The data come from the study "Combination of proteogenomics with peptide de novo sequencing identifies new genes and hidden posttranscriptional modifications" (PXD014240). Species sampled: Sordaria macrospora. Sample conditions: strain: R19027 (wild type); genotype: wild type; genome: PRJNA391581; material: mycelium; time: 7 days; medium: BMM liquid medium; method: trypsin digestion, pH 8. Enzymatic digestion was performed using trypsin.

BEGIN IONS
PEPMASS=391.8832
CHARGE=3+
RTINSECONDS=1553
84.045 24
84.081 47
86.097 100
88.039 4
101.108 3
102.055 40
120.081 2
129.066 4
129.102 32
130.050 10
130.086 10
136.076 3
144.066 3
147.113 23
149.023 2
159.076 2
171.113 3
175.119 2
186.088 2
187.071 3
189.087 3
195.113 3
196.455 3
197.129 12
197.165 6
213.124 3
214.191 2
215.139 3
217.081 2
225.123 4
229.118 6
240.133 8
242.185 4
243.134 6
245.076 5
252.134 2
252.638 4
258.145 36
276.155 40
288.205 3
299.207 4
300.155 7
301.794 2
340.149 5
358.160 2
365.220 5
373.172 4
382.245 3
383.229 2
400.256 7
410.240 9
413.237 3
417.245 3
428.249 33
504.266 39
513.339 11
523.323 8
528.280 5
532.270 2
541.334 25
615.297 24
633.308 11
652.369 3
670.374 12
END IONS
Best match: KLGELEIDEK
Estimated confidence: 99%
Modifications: none
Elemental formula: C51H88N12O19
Mass error: -0.9 ppm
Intensity explained: 87%
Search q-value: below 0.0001
From protein: Tag1 C-terminal domain-containing protein (SMACR_02390, A0A8S8ZPG7)
Taxon: Sordaria macrospora
Precursor neutral mass: 1172.628 Da
Annotation:
y1	147.113
y2	276.155
y4	504.266
y4(2+)	252.638
y5	633.308
b2	242.185
b3	299.207
b4	428.249
b5	541.334
b6	670.374
y1-H2O	129.102
y1-NH3	130.086
y2-H2O	258.145
y3-H2O	373.172
y5-H2O	615.297
b4-H2O	410.240
b5-H2O	523.323
b6-H2O	652.369
b7-H2O(2+)	383.229
a1	101.108
a2	214.191
a4	400.256
a5	513.339
GE-CO internal	159.076
LG internal	171.113
GE internal	187.071
EL-CO internal	215.139
DE-CO internal	217.081
EL-H2O internal	225.123
ID internal	229.118
EL internal	243.134
DE internal	245.076
LGE internal	300.155
EID-H2O internal	340.149
EID internal	358.160
LGEL internal	413.237
imm(E-H2O)	84.045
imm(K-NH3)	84.081
imm(L/I)	86.097
imm(D)	88.039
imm(E)	102.055